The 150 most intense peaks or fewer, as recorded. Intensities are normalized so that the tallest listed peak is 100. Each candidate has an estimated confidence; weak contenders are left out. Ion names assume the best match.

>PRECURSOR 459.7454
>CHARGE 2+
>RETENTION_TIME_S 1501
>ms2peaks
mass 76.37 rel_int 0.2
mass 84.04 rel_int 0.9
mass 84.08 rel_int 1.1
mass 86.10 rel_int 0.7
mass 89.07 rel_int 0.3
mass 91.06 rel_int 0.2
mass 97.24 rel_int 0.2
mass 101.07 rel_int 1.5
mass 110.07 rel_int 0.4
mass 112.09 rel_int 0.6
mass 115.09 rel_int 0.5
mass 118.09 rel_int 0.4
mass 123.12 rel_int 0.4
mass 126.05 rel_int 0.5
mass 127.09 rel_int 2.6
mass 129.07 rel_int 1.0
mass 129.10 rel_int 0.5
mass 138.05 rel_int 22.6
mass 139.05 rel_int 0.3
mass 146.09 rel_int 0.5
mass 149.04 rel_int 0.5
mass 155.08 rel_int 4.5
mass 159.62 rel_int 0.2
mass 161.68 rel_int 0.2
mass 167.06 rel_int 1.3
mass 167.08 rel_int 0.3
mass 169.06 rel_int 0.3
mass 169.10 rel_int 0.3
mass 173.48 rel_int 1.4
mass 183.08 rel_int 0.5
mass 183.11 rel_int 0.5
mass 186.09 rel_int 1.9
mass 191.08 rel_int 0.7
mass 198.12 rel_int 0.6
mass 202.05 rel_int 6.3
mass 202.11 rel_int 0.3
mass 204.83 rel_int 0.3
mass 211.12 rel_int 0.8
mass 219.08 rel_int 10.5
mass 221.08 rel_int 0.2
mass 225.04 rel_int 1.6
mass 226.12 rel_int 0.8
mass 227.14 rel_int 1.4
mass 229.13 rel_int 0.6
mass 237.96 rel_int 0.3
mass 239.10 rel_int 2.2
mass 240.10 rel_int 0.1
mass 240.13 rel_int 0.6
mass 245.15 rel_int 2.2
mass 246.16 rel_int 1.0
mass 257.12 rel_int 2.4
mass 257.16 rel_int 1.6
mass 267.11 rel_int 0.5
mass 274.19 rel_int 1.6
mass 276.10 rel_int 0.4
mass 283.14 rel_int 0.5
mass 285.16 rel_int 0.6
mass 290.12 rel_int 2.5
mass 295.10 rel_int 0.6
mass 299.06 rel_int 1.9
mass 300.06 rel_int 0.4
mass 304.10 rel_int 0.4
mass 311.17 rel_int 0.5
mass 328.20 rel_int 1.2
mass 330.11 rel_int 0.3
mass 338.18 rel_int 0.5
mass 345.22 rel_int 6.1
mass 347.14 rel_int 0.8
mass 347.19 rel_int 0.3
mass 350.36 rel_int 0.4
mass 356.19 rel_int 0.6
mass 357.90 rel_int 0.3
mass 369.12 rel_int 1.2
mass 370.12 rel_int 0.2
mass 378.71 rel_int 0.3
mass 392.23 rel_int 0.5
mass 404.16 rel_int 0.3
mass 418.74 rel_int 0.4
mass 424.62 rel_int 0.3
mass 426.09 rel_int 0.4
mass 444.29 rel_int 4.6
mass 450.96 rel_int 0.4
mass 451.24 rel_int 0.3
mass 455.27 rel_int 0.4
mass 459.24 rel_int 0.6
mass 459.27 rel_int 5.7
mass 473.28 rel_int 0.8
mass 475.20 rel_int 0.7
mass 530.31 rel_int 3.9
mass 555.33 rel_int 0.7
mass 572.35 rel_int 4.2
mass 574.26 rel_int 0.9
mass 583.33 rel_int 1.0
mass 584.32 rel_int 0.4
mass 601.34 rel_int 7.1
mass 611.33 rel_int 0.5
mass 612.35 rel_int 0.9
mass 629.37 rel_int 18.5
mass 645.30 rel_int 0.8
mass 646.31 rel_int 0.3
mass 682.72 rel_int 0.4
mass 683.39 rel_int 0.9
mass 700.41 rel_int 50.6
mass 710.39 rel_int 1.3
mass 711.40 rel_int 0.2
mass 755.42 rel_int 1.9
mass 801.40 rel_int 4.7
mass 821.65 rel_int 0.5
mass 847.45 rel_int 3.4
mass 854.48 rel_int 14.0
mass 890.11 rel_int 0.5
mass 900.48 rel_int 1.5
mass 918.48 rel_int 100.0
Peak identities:
118.09,y1 +V
274.19,y2 +R
345.22,y3 +A
444.29,y4 +V
572.35,y5 +Q
629.37,y6 +G
700.41,y7 +A
847.45,y8 +M[Oxidation]
219.08,b2 +AM[Oxidation]
290.12,b3 +A
347.14,b4 +G
475.20,b5 +Q
574.26,b6 +V
645.30,b7 +A
801.40,b8 +R
257.16,y2-17
328.20,y3-17
555.33,y5-17
612.35,y6-17
683.39,y7-17
155.08,b2-64
226.12,b3-64
283.14,b4-64
191.08,a2
918.48,precursor
257.12,int(AGQ)
276.10,int(M[Oxidation]AG)
285.16,int(GQV)
356.19,int(AGQV)
404.16,int(M[Oxidation]AGQ)
455.27,int(QVAR)
84.04,immonium Q-17
101.07,immonium Q
112.09,immonium R-17
646.31,b7+i
Match: AM[Oxidation]AGQVARV, probability 99%
Molecular formula: C37H67N13O12S
Monoisotopic mass: 917.4753 Da
Protein match: Zinc finger protein 407 (ZNF407, Q9C0G0)
Order taken from the database: none

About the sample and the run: Source species: Homo sapiens. Experimental condition: run type: fraction series; strain: SK-N-MC expressing HLA-A*02:01; material: cells; health: Ewing sarcoma; treatment: untreated; extract: HLA class I peptides (bb7.2 immunoprecipitation); fraction: 2. A protease was not used on the sample before the peptides were measured. Spectrometer: Orbitrap Fusion.